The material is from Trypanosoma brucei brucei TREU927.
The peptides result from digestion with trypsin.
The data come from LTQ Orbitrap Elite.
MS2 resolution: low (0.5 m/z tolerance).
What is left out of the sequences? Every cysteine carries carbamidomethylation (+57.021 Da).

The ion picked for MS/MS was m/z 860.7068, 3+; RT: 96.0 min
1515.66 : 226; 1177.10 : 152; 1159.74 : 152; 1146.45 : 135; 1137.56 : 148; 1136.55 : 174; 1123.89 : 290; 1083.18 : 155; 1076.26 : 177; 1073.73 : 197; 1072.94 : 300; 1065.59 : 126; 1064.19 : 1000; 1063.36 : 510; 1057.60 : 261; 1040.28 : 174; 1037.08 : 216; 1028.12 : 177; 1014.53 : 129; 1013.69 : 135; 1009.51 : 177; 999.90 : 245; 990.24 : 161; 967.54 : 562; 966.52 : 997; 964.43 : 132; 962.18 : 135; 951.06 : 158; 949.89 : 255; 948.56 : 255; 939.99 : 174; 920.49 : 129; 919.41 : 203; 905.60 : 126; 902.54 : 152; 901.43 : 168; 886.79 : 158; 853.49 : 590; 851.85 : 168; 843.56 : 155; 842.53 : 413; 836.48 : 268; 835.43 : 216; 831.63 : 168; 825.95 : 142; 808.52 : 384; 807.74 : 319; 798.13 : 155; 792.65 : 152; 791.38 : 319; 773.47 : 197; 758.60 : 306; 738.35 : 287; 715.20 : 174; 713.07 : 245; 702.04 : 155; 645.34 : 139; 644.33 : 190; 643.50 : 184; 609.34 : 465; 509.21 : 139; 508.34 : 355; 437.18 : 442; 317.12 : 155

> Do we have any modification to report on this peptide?
No, nothing to report.

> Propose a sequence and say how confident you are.
#1 MGQPDDFQSFMCAVIDETAFDR (90%)

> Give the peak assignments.
437.18 y3 +FDR, 508.34 y4 +A, 609.34 y5 +T, 738.35 y6 +E, 853.49 y7 +D, 966.52 y8 +I, 1065.59 y9 +V, 1136.55 y10 +A, 831.63 y14 2+, 317.12 b3 +MGQ, 644.33 b6 +PDD, 791.38 b7 +F, 919.41 b8 +Q, 1515.66 b13, 758.60 b13 2+, 807.74 b14 2+ +V, 1037.08 b18 2+, 1072.94 b19 2+ +A, 835.43 y7-H2O, 948.56 y8-H2O, 901.43 b8-H2O, 1028.12 b18-H2O 2+, 1063.36 b19-H2O 2+, 509.21 y4 M+1, 920.49 b8 M+1, 967.54 y8 M+1, 1137.56 y10 M+1

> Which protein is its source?
Multifunctional fusion protein (Tb10.70.4280, Q38BS5), residues 365 to 386.

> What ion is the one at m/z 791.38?
m/z 791.38 represents b7, namely the first 7 residues (MGQPDDF), charge 1+.

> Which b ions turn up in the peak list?
b3, b6, b7, b8, b13, b14, b18 and b19.

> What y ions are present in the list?
y3, y4, y5, y6, y7, y8, y9, y10 and y14.